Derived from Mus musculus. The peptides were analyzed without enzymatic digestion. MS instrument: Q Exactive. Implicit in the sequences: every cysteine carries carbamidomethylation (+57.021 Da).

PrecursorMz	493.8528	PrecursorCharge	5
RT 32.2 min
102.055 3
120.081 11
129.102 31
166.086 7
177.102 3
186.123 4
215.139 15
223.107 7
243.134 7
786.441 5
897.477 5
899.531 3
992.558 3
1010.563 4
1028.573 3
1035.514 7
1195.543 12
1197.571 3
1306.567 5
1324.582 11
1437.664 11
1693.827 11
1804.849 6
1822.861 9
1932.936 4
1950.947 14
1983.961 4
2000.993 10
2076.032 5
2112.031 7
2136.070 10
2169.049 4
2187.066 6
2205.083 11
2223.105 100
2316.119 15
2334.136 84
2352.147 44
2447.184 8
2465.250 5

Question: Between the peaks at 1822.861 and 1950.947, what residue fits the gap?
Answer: Observed 128.086, residue mass 128.095, matched to lysine (K).

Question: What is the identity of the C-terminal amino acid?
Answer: F (phenylalanine).

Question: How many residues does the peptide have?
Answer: A total of 23 residues.

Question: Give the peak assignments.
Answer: 166.086 = y1 +F | 223.107 = y2 +G | 1035.514 = y10 | 1195.543 = y11 +C | 1324.582 = y12 +E | 1437.664 = y13 +L | 1693.827 = y16 +GAK | 1822.861 = y17 +E | 1950.947 = y18 +K | 2136.070 = y20 +GK | 2223.105 = y21 +S | 2352.147 = y22 +E | 243.134 = b2 +IE | 1028.573 = b10 | 2000.993 = b19 | 1306.567 = y12-H2O | 1804.849 = y17-H2O | 1932.936 = y18-H2O | 2205.083 = y21-H2O | 2334.136 = y22-H2O | 1010.563 = b10-H2O | 1983.961 = b19-NH3 | 215.139 = a2 | 186.123 = internal-GK | 102.055 = imm E | 120.081 = imm F

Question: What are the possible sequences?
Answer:
1) IESGKKEGAKLECGGGRWGNKGF: very high

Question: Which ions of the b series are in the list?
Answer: b2, b10 and b19.